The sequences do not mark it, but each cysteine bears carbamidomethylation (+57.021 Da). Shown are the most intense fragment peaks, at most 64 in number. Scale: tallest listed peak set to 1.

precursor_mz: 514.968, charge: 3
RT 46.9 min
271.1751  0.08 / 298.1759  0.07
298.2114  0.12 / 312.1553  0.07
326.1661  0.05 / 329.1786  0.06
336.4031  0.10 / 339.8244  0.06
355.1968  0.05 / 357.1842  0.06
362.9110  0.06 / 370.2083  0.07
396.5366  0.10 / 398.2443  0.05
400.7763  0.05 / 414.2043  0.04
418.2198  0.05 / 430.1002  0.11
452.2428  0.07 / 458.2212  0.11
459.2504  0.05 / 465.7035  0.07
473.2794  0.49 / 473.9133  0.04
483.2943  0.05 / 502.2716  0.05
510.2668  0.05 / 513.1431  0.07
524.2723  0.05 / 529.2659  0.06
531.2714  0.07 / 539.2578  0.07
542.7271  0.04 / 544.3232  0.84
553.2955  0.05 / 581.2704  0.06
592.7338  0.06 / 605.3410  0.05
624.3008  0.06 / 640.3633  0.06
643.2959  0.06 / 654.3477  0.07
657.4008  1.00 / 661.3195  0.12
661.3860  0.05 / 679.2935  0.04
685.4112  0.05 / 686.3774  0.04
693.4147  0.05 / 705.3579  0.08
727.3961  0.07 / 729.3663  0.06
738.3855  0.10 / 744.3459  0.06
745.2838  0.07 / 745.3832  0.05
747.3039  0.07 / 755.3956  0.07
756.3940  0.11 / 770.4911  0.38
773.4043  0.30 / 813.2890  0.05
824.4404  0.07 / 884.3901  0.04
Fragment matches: y5 (473.2794) | y6 (544.3232) | y7 (657.4008) | y8 (770.4911) | b7 (773.4043) | y2-NH3 (271.1751) | y12-H2O++ (605.3410) | b3-H2O (298.1759) | b6-NH3 (643.2959) | b7-H2O (755.3956) | int. LLA (298.2114) | int. LTEN (458.2212)
Best hit: TTLTENILLAGGAIR
Certainty: 0.90
Formula: C67H119N19O22
Theoretical neutral mass: 1541.8777 Da
Bonds covered: 4 of 14
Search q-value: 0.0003
Measured neutral mass: 1541.882 Da
Residues whose order the peaks leave open: T1-I7, G11-R15

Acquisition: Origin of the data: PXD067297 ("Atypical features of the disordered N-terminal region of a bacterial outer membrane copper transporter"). Biological source: Caulobacter vibrioides NA1000. Recorded for this sample: strain: NA1000; medium: PYE. Protein cleavage by trypsin. Run on timsTOF Pro.